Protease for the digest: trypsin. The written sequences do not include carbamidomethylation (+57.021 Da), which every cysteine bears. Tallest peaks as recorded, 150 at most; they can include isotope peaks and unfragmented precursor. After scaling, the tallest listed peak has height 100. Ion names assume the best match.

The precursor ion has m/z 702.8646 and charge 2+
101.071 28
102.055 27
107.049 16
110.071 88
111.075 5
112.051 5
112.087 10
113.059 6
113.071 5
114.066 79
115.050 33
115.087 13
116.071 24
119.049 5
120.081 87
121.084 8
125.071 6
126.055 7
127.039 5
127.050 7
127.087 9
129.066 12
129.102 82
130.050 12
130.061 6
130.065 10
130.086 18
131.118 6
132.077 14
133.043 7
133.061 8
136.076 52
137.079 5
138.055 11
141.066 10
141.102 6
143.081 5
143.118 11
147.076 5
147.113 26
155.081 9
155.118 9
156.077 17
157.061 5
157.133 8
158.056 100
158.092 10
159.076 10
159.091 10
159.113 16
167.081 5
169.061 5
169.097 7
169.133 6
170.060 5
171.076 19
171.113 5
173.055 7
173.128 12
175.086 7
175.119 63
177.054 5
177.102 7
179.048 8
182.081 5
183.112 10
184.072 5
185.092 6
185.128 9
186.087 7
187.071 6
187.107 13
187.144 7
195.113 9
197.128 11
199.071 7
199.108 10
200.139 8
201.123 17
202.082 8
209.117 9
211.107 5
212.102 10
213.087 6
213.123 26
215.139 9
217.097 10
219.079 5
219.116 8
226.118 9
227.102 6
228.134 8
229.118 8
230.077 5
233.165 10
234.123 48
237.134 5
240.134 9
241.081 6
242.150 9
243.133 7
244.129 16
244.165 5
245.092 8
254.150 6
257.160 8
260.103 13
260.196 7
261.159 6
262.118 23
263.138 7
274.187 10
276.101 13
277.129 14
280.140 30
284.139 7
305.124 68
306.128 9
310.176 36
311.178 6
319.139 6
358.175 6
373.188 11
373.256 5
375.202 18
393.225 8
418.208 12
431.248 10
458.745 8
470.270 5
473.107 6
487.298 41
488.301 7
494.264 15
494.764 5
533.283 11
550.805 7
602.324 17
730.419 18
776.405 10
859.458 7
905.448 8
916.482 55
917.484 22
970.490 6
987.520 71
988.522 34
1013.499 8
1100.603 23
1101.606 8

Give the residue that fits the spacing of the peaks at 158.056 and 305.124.
The spacing of 147.068 matches phenylalanine (F), whose residue mass is 147.068.

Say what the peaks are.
{"175.119": "y1 +R", "274.187": "y2 +V", "373.256": "y3 +V", "487.298": "y4 +N", "602.324": "y5 +D", "730.419": "y6 +K", "859.458": "y7 +E", "916.482": "y8 +G", "458.745": "y8²⁺", "987.520": "y9 +A", "494.264": "y9²⁺", "1100.603": "y10 +L", "550.805": "y10²⁺", "158.056": "b1 +[Carbamyl]-N", "305.124": "b2 +F", "418.208": "b3 +L", "158.092": "y1-NH3", "257.160": "y2-NH3", "470.270": "y4-NH3", "970.490": "y9-NH3", "130.061": "a1", "277.129": "a2", "242.150": "internal LAG", "102.055": "immonium E", "112.087": "immonium R-NH3", "120.081": "immonium F", "121.084": "immonium F isotope", "306.128": "b2 isotope", "488.301": "y4 isotope", "494.764": "y9²⁺ isotope", "917.484": "y8 isotope", "988.522": "y9 isotope", "1101.606": "y10 isotope"}

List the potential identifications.
[Carbamyl]-NFLAGEKDNVVR
Match confidence: 0.90

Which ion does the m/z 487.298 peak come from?
The ion observed at m/z 487.298 is y4. It represents the last 4 residues (NVVR), charge 1+.

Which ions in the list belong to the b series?
b1, b2 and b3.

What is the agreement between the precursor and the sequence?
Theoretical m/z 702.8651; mass error -0.8 ppm.

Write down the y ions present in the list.
y1, y2, y3, y4, y5, y6, y7, y8, y9 and y10.